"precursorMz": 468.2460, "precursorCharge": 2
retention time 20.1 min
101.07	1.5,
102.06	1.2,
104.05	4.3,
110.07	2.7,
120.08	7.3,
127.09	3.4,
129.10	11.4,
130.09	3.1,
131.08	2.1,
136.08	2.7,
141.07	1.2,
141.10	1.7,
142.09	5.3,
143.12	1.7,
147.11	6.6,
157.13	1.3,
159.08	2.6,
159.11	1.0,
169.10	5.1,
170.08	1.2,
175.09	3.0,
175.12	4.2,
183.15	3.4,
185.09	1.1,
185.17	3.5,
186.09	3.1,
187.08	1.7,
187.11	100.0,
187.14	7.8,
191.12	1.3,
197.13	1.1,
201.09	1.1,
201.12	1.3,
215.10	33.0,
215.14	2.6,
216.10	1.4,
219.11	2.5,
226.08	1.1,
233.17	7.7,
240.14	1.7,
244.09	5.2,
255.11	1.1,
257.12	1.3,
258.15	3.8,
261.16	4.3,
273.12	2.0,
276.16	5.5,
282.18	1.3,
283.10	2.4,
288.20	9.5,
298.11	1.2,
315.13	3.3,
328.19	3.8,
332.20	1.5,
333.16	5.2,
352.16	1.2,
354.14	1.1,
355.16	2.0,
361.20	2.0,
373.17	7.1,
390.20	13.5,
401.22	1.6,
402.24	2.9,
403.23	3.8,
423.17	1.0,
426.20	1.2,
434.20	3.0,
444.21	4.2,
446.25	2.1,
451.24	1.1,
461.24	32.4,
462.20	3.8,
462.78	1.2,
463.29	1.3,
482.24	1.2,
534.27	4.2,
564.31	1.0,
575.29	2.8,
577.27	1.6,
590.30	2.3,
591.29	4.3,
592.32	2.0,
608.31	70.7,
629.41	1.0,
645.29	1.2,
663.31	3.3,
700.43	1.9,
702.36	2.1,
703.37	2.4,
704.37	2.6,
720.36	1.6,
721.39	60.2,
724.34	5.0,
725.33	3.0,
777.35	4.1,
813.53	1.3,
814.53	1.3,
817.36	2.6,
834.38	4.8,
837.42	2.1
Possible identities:
- DVIFANEK, probability 99%
PTMs: none
Chemical formula: C42H66N10O14
Theoretical neutral mass: 934.4760 Da
Bond coverage: 6 of 7
Protein's organism: Methanococcus maripaludis
Fragment ions: [(102.06, "imm E"), (120.08, "imm F"), (129.10, "y1-H2O"), (130.09, "y1-NH3"), (147.11, "y1"), (186.09, "internal AN"), (187.11, "a2"), (191.12, "internal FA-CO"), (215.10, "b2"), (216.10, "internal NE-CO"), (219.11, "internal FA"), (226.08, "internal NE-H2O"), (233.17, "internal IF-CO"), (244.09, "internal NE"), (258.15, "y2-H2O"), (261.16, "internal IF"), (276.16, "y2"), (315.13, "internal ANE"), (328.19, "b3"), (332.20, "internal IFA"), (333.16, "internal FAN"), (361.20, "y6++"), (373.17, "y3-NH3"), (390.20, "y3"), (444.21, "y4-NH3"), (461.24, "y4"), (462.20, "internal FANE"), (590.30, "y5-H2O"), (608.31, "y5"), (704.37, "y6-NH3"), (721.39, "y6")]

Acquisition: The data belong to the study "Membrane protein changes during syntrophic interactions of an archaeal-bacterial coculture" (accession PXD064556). Organisms in this study: Nitratidesulfovibrio vulgaris str. Hildenborough and Methanococcus maripaludis S2. Protease used: trypsin. MS2 spectra: HCD, acquired on Orbitrap Exploris 480.